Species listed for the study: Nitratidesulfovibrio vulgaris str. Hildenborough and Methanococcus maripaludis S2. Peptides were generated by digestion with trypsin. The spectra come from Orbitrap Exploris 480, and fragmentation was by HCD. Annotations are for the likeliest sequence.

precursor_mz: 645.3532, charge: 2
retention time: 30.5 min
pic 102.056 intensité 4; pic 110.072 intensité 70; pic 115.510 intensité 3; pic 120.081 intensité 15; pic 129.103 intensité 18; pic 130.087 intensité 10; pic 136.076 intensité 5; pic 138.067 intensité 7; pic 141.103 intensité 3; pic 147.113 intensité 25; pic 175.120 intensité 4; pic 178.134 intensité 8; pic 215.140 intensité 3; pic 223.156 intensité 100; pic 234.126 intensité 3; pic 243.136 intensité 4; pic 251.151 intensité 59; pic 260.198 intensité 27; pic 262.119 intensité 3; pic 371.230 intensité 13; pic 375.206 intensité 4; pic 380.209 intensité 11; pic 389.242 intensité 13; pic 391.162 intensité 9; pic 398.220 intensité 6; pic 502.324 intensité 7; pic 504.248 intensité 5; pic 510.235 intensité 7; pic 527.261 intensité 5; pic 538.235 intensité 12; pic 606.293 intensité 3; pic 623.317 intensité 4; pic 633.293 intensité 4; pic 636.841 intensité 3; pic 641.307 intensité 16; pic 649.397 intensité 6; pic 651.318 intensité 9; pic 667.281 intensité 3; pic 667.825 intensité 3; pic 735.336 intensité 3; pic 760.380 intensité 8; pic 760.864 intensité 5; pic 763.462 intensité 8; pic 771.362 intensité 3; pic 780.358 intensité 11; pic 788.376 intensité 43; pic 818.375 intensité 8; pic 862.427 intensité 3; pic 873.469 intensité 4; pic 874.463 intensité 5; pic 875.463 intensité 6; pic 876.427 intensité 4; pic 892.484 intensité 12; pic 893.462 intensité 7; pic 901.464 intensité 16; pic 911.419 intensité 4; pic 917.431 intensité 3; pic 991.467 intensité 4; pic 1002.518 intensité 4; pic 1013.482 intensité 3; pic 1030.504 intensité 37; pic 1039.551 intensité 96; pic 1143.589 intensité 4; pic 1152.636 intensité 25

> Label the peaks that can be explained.
147.113 y1 +K, 260.198 y2 +I, 389.242 y3 +E, 502.324 y4 +I, 649.397 y5 +F, 892.484 y7 +EN, 1039.551 y8 +F, 1152.636 y9 +I, 251.151 b2 +HI, 398.220 b3 +F, 527.261 b4 +E, 641.307 b5 +N, 788.376 b6 +F, 901.464 b7 +I, 1030.504 b8 +E, 1143.589 b9 +I, 129.103 y1-H2O, 130.087 y1-NH3, 371.230 y3-H2O, 874.463 y7-H2O, 875.463 y7-NH3, 380.209 b3-H2O, 1013.482 b8-NH3, 223.156 a2, 760.380 a6, 873.469 a7, 636.841 p-NH3²⁺, 215.140 int IE-CO, 234.126 int NF-CO, 243.136 int IE, 262.119 int NF, 375.206 int NFI, 391.162 int FEN, 504.248 int IFEN, 538.235 int FENF, 102.056 imm(E), 110.072 imm(H), 120.081 imm(F)

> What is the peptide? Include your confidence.
  HIFENFIEIK | almost certain

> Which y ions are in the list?
y1, y2, y3, y4, y5, y7, y8 and y9.

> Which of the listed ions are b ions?
b2, b3, b4, b5, b6, b7, b8 and b9.

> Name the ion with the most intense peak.
The ion observed at m/z 223.156 is a2. It represents the first 2 residues (HI), charge 1+, minus CO.